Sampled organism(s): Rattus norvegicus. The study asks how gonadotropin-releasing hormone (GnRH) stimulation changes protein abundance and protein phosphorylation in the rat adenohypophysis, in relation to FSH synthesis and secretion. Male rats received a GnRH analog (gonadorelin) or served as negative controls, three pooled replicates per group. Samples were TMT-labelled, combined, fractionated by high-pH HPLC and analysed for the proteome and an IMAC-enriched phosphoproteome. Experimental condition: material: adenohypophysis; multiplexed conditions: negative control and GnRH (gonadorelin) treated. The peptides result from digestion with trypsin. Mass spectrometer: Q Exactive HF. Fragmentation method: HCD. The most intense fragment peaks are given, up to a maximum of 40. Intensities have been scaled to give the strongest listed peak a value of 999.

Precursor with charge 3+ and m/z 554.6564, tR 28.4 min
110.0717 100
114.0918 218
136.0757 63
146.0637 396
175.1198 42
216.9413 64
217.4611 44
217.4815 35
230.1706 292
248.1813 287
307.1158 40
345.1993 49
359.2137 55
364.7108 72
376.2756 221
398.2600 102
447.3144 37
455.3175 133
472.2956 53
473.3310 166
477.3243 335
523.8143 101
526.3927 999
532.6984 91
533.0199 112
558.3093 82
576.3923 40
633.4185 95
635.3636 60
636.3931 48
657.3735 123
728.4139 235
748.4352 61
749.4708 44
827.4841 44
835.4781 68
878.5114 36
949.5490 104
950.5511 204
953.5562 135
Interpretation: (tmt)-SPGSVAVSN(deam)GVTK(tmt) (firm)
Modified residues: a TMT 6/10/11-plex tag on the N-terminus, deamidation on N9 and a TMT 6/10/11-plex tag on K13 | Matched intensity: 29% | Bond coverage: 9 of 12 | Source protein: SEC23-interacting protein (Sec23ip, A6IA18) | Order taken from the database: S1-S4
Labelled peaks: y1 at 376.28, y2 at 477.32, y3 at 576.39, y4 at 633.42, y5 at 748.44, y6 at 835.48, b4 at 558.31, b5 at 657.37, b6 at 728.41, b7 at 827.48, whole tag at 230.17